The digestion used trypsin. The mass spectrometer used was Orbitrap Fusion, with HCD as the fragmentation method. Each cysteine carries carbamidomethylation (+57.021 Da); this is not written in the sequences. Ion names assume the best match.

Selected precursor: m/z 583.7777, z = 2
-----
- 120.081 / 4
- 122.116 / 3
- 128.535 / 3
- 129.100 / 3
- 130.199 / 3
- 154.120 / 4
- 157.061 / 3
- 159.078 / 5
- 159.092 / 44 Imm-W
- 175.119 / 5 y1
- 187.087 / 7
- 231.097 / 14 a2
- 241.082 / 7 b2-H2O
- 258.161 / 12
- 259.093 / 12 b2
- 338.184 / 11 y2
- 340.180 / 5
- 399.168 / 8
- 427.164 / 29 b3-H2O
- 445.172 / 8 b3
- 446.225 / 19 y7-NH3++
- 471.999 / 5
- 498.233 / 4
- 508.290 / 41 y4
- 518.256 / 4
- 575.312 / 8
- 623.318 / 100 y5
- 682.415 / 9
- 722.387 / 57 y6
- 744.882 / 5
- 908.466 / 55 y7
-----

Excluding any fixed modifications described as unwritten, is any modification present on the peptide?
Modifications to report: none.

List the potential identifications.
EEWVDGIYR - 99%

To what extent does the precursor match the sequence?
Compared with the calculated m/z (583.7775), the error amounts to +0.4 ppm.